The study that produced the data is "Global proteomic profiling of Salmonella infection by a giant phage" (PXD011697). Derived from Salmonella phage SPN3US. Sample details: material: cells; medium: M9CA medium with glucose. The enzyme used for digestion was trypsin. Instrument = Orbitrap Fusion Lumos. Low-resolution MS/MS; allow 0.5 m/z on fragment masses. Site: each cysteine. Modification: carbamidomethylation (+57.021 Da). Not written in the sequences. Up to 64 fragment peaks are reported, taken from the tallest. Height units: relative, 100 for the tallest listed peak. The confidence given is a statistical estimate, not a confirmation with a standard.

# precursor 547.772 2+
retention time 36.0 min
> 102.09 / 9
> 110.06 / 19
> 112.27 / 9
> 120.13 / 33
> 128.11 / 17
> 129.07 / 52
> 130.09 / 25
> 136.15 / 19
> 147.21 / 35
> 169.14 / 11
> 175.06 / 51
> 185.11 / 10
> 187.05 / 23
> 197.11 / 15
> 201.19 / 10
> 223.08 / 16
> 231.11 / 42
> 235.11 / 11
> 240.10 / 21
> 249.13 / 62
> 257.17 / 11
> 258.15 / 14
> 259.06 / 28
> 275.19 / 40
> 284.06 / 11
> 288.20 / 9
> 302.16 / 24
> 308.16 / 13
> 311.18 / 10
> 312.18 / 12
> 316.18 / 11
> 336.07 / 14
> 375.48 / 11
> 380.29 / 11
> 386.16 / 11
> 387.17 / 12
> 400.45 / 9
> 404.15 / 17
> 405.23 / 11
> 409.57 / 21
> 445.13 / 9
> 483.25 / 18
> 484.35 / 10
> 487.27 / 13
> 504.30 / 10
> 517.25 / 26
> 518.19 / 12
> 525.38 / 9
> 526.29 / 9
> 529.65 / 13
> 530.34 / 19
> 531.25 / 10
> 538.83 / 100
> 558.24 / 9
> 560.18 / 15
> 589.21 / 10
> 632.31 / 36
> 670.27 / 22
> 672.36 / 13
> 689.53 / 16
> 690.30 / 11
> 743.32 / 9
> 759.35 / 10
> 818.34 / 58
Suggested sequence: EFGEDIEKK
How sure: 0.99
Theoretical neutral mass: 1093.5292 Da
Bond coverage: 7 of 8
Stretches of unproven order: G3-E4
Matched peaks:
102.09,a1
120.13,immonium F
129.07,y1-H2O
147.21,y1
249.13,a2
257.17,y2-H2O
258.15,y2-NH3
259.06,b2-H2O
275.19,y2
386.16,y3-H2O
387.17,y3-NH3
404.15,y3
445.13,b4-H2O
483.25,y8^2
517.25,y4
518.19,y4 iso1
538.83,precursor-H2O^2
560.18,b5-H2O
632.31,y5
743.32,y6-H2O
818.34,y7